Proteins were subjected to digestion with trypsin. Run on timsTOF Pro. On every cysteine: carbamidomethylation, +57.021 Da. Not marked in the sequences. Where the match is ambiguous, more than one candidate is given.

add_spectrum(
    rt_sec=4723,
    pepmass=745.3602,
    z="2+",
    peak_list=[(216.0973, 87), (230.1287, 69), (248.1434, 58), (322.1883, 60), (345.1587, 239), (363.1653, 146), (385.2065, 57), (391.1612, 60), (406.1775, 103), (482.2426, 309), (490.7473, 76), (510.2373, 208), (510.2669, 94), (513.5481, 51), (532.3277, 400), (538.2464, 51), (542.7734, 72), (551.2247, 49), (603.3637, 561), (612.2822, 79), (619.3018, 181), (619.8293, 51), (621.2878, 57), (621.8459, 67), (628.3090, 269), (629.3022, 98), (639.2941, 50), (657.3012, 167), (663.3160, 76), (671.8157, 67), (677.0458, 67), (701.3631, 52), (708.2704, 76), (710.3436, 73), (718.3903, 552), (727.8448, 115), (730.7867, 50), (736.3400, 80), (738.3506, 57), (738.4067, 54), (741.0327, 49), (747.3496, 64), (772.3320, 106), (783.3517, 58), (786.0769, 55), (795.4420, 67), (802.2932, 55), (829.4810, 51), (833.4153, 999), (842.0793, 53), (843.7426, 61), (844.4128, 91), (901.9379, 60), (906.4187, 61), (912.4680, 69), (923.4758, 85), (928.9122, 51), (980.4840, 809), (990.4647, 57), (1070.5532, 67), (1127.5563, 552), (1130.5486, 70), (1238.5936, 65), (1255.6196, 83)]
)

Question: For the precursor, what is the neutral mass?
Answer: 1488.706 Da [(m/z − 1.00728) × 2].

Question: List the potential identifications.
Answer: FSQFFDDAPIFR
Estimated confidence: 99%

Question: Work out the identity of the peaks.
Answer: y2 (322.1883), y4 (532.3277), y5 (603.3637), y6 (718.3903), y7 (833.4153), y8 (980.4840), y8++ (490.7473), y9 (1127.5563), y10 (1255.6196), y10++ (628.3090), y11++ (671.8157), b3 (363.1653), b4 (510.2373), b5 (657.3012), b6 (772.3320), y6-NH3 (701.3631), y10-NH3 (1238.5936), y10-H2O++ (619.3018), y11-NH3++ (663.3160), b3-H2O (345.1587), b5-H2O (639.2941), a4 (482.2426), int(SQ) (216.0973)

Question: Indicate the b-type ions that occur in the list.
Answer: b3, b4, b5 and b6.

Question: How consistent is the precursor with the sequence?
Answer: Calculated m/z 745.3592 implies an error of +1.4 ppm.